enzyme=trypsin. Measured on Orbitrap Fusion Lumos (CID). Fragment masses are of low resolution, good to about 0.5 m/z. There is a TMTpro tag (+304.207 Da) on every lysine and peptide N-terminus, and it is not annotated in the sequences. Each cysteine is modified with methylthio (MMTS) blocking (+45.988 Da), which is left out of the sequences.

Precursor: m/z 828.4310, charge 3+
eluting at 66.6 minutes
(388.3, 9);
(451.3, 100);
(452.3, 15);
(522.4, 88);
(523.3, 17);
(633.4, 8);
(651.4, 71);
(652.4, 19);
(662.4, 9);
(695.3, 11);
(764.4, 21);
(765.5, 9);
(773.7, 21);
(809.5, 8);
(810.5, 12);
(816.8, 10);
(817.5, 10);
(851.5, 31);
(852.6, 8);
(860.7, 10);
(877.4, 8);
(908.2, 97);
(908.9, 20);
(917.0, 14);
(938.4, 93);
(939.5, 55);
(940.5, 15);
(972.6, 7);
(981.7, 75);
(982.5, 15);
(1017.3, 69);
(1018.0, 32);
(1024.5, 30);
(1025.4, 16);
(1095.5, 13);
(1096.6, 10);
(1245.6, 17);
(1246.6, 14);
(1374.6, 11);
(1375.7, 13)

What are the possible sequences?
EEVM[+15.9949]EPPLEEESLEAK
Est. probability: 99%

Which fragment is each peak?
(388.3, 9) ?;
(451.3, 100) y1;
(452.3, 15) y1 13C;
(522.4, 88) y2;
(523.3, 17) y2 13C;
(633.4, 8) y3-H2O;
(651.4, 71) y3;
(652.4, 19) y3 13C;
(662.4, 9) b3;
(695.3, 11) ?;
(764.4, 21) y4;
(765.5, 9) y4 13C;
(773.7, 21) y11^2;
(809.5, 8) b4;
(810.5, 12) ?;
(816.8, 10) b11^2;
(817.5, 10) ?;
(851.5, 31) y5;
(852.6, 8) y5 13C;
(860.7, 10) b12^2;
(877.4, 8) ?;
(908.2, 97) b13-H2O^2;
(908.9, 20) ?;
(917.0, 14) b13^2;
(938.4, 93) b5;
(939.5, 55) b5 13C;
(940.5, 15) ?;
(972.6, 7) b14-H2O^2;
(981.7, 75) b14^2;
(982.5, 15) ?;
(1017.3, 69) b15^2;
(1018.0, 32) ?;
(1024.5, 30) ?;
(1025.4, 16) ?;
(1095.5, 13) ?;
(1096.6, 10) ?;
(1245.6, 17) b8;
(1246.6, 14) b8 13C;
(1374.6, 11) b9;
(1375.7, 13) ?

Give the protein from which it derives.
Nestin (NES, P48681), residues 1117 to 1132.

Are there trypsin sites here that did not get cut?
None present.

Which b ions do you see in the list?
b3, b4, b5, b8, b9, b11, b12, b13, b14 and b15.

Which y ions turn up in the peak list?
y1, y2, y3, y4, y5 and y11.